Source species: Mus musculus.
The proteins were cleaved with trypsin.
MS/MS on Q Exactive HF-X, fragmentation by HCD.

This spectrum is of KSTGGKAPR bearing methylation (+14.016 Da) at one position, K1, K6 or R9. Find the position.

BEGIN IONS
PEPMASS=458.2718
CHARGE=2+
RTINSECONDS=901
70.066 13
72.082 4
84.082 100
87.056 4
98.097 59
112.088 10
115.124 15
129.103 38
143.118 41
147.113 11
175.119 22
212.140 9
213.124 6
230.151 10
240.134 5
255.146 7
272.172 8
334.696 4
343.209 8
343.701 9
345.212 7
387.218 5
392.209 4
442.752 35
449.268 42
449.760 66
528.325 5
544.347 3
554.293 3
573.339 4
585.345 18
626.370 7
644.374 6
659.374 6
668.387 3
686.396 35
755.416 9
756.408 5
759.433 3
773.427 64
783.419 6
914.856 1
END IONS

Modified at K1: K(+14.02)STGGKAPR. Placement on K1 fits y6 at 585.345, y7 at 686.396 and y8 at 773.427; placement on K6 does not. Take y1 at 175.119, y7 at 686.396 and y8 at 773.427: this evidence fits K1 and not R9.

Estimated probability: 90%
Peak assignments: {"175.119": "y1", "272.172": "y2", "343.209": "y3", "528.325": "y5", "585.345": "y6", "686.396": "y7", "343.701": "y7++", "773.427": "y8", "387.218": "y8++", "230.151": "b2", "573.339": "b6", "644.374": "b7", "255.146": "y2-NH3", "668.387": "y7-H2O", "334.696": "y7-H2O++", "755.416": "y8-H2O", "756.408": "y8-NH3", "212.140": "b2-H2O", "213.124": "b2-NH3", "115.124": "a1", "449.268": "prec-H2O++", "449.760": "prec-NH3++", "70.066": "Imm-P", "84.082": "Imm-K-NH3", "112.088": "Imm-R-NH3"}